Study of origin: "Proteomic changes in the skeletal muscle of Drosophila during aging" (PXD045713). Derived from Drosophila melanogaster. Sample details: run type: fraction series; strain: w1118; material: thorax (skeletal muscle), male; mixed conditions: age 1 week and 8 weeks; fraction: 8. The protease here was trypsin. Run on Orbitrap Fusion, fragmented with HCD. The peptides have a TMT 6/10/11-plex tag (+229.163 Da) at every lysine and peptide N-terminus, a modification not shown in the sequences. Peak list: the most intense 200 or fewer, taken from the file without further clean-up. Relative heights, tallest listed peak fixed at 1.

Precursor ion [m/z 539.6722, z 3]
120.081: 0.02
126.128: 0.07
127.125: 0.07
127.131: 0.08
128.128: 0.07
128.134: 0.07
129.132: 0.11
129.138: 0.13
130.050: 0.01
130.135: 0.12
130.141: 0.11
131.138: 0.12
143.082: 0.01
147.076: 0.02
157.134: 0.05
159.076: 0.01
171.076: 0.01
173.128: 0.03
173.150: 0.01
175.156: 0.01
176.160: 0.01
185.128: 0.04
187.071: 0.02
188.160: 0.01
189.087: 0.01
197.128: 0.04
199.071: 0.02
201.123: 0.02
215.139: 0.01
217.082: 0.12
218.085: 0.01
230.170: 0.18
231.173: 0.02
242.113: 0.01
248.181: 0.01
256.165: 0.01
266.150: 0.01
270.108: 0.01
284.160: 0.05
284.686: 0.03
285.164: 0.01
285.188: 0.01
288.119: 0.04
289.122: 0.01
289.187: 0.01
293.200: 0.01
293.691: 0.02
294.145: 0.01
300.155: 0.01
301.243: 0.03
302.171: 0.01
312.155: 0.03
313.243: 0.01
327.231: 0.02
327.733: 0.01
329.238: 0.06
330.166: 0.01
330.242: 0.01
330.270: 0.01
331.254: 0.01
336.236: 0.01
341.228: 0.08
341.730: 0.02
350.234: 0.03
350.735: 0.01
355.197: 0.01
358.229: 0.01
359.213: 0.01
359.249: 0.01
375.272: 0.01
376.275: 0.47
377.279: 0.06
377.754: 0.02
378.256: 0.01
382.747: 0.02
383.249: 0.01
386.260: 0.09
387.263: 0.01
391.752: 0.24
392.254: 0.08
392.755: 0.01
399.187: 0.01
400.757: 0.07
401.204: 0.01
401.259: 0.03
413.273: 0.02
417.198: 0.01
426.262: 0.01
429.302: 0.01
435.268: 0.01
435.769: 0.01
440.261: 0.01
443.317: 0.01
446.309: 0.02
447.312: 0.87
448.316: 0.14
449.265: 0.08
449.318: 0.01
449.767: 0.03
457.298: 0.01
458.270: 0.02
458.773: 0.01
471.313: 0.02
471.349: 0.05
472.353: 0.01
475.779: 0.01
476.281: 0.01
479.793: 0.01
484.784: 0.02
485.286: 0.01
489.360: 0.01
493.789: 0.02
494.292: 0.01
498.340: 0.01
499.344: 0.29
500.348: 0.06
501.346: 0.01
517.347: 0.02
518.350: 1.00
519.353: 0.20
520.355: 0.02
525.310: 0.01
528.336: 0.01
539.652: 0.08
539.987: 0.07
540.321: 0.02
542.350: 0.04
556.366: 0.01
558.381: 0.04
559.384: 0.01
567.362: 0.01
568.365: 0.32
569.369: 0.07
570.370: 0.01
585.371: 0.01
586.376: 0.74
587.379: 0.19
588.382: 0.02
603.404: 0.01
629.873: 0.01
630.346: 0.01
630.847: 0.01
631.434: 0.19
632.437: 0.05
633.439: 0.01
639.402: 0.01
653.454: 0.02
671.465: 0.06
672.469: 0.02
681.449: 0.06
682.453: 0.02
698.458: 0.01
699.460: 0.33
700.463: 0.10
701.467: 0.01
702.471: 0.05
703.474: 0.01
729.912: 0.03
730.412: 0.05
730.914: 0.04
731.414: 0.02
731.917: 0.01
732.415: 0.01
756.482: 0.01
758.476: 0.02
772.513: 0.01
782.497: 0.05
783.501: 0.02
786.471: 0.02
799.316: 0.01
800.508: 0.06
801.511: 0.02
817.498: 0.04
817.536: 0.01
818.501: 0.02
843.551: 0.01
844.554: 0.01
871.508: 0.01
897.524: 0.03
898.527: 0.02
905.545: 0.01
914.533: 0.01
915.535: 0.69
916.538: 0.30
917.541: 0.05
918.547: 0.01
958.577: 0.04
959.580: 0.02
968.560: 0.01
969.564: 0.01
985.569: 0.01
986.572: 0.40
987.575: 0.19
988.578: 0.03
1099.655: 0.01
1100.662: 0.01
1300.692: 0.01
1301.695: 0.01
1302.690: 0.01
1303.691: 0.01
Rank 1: VGLSLTDALAAK 0.99
Mods: only the fixed ones | Molecular formula: C67[13C]8H131N15[15N]2O21 | Calculated mass: 1615.9915 Da | Share of listed intensity explained: 83% | Bond coverage: 11 of 11 | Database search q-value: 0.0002 | Source protein: Actin-histidine N-methyltransferase (Setd3, Q9W3U1) | Protein's organism: Drosophila melanogaster | Neutral mass: 1615.995 Da
Peak assignments: tag reporter (126.13), tag reporter (127.13), tag reporter (127.13), tag reporter (128.13), tag reporter (128.13), tag reporter (129.13), tag reporter (129.14), tag reporter (130.14), tag reporter (130.14), tag reporter (131.14), internal AA (143.08), internal AL-CO (157.13), internal DA-CO (159.08), internal LS-CO (173.13), internal AL (185.13), internal DA (187.07), internal TD-CO (189.09), internal LT-H2O (197.13), internal TD-H2O (199.07), internal LS (201.12), internal LT (215.14), internal TD (217.08), internal TD iso1 (218.09), whole tag (230.17), whole tag iso1 (231.17), internal ALA (256.17), internal TDA-H2O (270.11), internal SLT-H2O (284.16), internal SLT-H2O iso1 (285.16), internal TDA (288.12), internal TDA iso1 (289.12), internal DAL (300.16), a1 (301.24), internal SLT (302.17), internal LTD-H2O (312.16), b1 (329.24), internal LTD (330.17), b1 iso1 (330.24), y1-NH3 (359.25), y1 (376.28), y1 iso1 (377.28), b2 (386.26), b2 iso1 (387.26), internal LTDA (401.20), internal SLTD (417.20), y2-H2O (429.30), y2 (447.31), y2 iso1 (448.32), y2 iso2 (449.32), a3 (471.35), a3 iso1 (472.35), b3 (499.34), b3 iso1 (500.35), b3 iso2 (501.35), y3 (518.35), y3 iso1 (519.35), y3 iso2 (520.36), a4 (558.38), a4 iso1 (559.38), b4-H2O (568.37), b4-H2O iso1 (569.37), b4-H2O iso2 (570.37), b4 (586.38), b4 iso1 (587.38), b4 iso2 (588.38), y4 (631.43), y4 iso1 (632.44), y4 iso2 (633.44), a5 (671.47), a5 iso1 (672.47), b5-H2O (681.45), b5-H2O iso1 (682.45), b5 (699.46), b5 iso1 (700.46), b5 iso2 (701.47), y5 (702.47), y5 iso1 (703.47), a6 (772.51), b6-H2O (782.50), b6-H2O iso1 (783.50), b6 (800.51), b6 iso1 (801.51), y6 (817.50), y6 iso1 (818.50), b7-H2O (897.52), b7-H2O iso1 (898.53), b7 (915.54), b7 iso1 (916.54), b7 iso2 (917.54), b7 iso3 (918.55), a8 (958.58), a8 iso1 (959.58), b8-H2O (968.56), b8-H2O iso1 (969.56), b8 (986.57), b8 iso1 (987.58), b8 iso2 (988.58), b9 (1099.66), b9 iso1 (1100.66)